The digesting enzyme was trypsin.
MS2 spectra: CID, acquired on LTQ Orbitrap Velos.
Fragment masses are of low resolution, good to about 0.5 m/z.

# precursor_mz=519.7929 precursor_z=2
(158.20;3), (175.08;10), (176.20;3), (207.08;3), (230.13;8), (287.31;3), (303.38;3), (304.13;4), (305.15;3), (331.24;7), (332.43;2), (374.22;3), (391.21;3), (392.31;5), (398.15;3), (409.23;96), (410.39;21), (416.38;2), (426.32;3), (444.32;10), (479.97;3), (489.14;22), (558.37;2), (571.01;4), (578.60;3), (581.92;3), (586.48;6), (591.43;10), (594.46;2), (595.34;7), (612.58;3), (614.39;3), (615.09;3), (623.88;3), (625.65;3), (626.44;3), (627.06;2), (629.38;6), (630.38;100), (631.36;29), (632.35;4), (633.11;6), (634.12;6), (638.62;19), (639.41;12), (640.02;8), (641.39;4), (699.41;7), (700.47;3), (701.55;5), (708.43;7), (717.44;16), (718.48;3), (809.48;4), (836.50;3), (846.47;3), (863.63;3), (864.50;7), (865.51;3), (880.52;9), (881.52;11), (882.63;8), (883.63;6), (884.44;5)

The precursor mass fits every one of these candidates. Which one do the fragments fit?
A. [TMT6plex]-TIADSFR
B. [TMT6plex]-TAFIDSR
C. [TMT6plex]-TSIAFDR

Answer: A
Per candidate, the matched b and y ions number 9 for A, 4 for B and 4 for C.

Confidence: 0.90
Lower-ranked matches: [TMT6plex]-TLADSFR (0.05)
Fragment matches (first sequence): 158.20 y1-NH3, 175.08 y1, 331.24 b1, 391.21 y3-H2O, 392.31 y3-NH3, 409.23 y3, 410.39 y3 iso1, 416.38 a2, 426.32 b2-H2O, 444.32 b2, 595.34 y5, 630.38 b4, 631.36 b4 iso1, 699.41 b5-H2O, 700.47 b5-H2O iso1, 708.43 y6, 717.44 b5, 718.48 b5 iso1, 836.50 a6, 846.47 b6-H2O, 864.50 b6, 865.51 b6 iso1